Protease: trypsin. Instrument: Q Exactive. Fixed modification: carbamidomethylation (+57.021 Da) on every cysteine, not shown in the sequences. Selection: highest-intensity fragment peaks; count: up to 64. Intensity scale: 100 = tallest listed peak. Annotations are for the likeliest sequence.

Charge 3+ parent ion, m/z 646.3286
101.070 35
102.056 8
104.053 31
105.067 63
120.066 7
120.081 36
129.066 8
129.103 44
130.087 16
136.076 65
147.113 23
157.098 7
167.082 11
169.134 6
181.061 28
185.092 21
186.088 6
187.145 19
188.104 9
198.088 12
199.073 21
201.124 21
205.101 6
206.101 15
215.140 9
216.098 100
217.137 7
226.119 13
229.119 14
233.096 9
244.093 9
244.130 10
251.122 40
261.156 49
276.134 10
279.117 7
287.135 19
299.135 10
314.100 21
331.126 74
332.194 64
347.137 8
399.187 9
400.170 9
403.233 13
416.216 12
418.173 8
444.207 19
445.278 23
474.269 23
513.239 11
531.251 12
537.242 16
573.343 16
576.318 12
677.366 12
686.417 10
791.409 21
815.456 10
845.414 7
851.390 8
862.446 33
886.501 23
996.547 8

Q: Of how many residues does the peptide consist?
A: 18 residues long.

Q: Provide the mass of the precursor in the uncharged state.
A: 1935.964 Da; that is (m/z − 1.00728) times 3.

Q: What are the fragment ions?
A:
- y1+, 147.113
- y2+, 261.156
- y3+, 332.194
- y4+, 445.278
- y5+, 576.318
- y6+, 677.366
- y7+, 791.409
- y8+, 862.446
- b2+, 216.098
- b3+, 331.126
- b4+, 444.207
- y1-H2O+, 129.103
- y1-NH3+, 130.087
- y2-NH3+, 244.130
- y8-NH3+, 845.414
- b2-H2O+, 198.088
- b2-NH3+, 199.073
- b3-NH3+, 314.100
- a2+, 188.104
- a4+, 416.216
- int. AN, 186.088
- int. TI-CO, 187.145
- int. IS, 201.124
- int. TM-CO, 205.101
- int. TI, 215.140
- int. DI, 229.119
- int. TM, 233.096
- int. QD, 244.093
- int. ANT, 287.135
- int. NTM, 347.137
- int. ANTM, 418.173
- Imm-Q, 101.070
- Imm-M, 104.053

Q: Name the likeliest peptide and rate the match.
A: SQDISQTTTIANTMIANK
Match confidence: 99%
Looks chimeric with: MFQAELVAAAGGK [z=2] - b2+ 279.117, y5+ 403.233, y6+ 474.269, y8+ 686.417, y10+ 886.501